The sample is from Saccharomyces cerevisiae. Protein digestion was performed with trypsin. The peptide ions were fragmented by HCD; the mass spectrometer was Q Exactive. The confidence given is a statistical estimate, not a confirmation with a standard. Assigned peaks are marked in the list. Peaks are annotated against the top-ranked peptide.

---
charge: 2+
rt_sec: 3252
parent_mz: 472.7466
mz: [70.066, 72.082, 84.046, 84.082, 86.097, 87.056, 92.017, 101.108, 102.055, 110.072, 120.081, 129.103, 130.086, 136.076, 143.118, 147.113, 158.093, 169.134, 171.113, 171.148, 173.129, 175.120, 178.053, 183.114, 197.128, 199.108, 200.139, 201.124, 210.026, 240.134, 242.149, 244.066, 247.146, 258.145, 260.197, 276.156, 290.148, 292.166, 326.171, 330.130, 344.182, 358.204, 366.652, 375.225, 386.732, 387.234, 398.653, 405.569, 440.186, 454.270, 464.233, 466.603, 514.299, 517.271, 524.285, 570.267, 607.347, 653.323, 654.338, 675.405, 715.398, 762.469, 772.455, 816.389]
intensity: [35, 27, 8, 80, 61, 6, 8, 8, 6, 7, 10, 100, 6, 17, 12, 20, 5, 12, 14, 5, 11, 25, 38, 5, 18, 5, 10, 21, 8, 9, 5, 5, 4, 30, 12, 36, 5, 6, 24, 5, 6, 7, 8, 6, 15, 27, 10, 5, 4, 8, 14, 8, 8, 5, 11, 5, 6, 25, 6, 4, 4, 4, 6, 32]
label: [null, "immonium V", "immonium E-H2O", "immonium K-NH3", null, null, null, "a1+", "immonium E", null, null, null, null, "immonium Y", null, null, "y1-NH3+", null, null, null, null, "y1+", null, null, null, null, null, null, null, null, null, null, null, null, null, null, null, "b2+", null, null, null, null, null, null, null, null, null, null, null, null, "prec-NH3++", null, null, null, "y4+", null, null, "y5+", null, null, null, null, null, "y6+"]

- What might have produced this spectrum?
  KYESYVR, probability 0.95

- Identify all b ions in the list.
  b2.

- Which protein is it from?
  FACT complex subunit SPT16 (SPT16, P32558), residues 534 to 540.

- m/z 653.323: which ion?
  The ion y5+ accounts for m/z 653.323: the last 5 residues (ESYVR), charge 1+.